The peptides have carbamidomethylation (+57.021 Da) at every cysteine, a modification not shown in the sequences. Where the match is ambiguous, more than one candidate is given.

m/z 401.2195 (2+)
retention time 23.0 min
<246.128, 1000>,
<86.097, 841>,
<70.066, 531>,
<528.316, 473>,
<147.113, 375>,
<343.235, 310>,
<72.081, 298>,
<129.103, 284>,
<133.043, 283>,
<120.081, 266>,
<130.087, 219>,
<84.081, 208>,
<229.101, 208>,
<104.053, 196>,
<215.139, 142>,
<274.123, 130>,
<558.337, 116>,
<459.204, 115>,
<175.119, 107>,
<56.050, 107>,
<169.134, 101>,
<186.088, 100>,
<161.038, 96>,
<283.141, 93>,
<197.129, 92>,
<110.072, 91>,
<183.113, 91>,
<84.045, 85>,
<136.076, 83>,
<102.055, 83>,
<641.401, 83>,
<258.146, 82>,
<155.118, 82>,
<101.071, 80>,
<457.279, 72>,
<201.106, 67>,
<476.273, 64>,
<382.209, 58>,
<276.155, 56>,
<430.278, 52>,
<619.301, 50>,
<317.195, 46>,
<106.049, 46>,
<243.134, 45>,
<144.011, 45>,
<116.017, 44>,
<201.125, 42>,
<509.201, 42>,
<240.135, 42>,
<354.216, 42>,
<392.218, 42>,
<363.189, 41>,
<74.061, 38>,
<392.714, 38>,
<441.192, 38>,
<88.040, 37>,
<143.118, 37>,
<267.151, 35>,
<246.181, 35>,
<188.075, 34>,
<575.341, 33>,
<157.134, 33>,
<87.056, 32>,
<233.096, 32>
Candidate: CIANPVK
Probability: 0.99
Modifications: only the fixed ones | Elemental formula: C34H60N10O10S | Matched intensity: 66% | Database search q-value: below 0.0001 | Protein: Isoaspartyl peptidase/L-asparaginase (Asrgl1, Q8C0M9) | Location: 114-120 | Protein's organism: Mus musculus | Residues whose order the peaks leave open: none
Peak assignments:
70.066	immonium P
72.081	immonium V
84.081	immonium K-NH3
86.097	immonium L/I
87.056	immonium N
129.103	y1-H2O
130.087	y1-NH3
133.043	a1
147.113	y1
169.134	int PV-CO
186.088	int AN
197.129	int PV
246.128	a2
246.181	y2
274.123	b2
283.141	int ANP
343.235	y3
382.209	int ANPV
392.218	parent-H2O++
441.192	b4-H2O
457.279	y4
459.204	b4
528.316	y5
641.401	y6

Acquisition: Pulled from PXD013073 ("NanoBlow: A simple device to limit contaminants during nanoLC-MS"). The sample analysed here came from Mus musculus. Sample details: material: brain tryptic digest; dose: 100 ng peptide injected. The sample was digested using trypsin. Measured on Q Exactive (HCD).